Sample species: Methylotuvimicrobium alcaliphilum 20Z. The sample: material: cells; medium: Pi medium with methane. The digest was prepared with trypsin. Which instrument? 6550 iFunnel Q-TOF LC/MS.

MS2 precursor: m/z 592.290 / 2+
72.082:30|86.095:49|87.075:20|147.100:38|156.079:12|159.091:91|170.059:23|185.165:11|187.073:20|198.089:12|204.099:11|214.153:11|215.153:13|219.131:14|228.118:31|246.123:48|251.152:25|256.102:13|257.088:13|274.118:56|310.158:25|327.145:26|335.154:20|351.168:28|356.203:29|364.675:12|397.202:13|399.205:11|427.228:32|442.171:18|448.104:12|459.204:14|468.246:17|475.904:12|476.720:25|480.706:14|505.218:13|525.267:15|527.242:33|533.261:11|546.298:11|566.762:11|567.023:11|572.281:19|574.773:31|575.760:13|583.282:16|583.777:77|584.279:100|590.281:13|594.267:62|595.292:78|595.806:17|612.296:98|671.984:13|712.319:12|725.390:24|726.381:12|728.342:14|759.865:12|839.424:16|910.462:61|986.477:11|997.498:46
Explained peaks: [(397.202, "y3 +SYK"), (468.246, "y4 +A"), (525.267, "y5 +G"), (612.296, "y6 +S"), (725.390, "y7 +I"), (839.424, "y8 +N"), (910.462, "y9 +A"), (997.498, "y10 +S"), (274.118, "b2 +WS"), (459.204, "b4 +AN"), (572.281, "b5 +I"), (327.145, "b3-H2O"), (442.171, "b4-NH3"), (246.123, "a2"), (583.282, "parent-H2O++"), (583.777, "parent-NH3++"), (86.095, "L/I immonium"), (159.091, "W immonium"), (584.279, "parent-NH3++ M+1")]
What it could be:
1. WSANISGASYK - very strong
Chemical formula: C53H78N14O17
Bond coverage: 8 of 10
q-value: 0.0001
Taxon: Methylotuvimicrobium alcaliphilum
Residues whose order the peaks leave open: S9-K11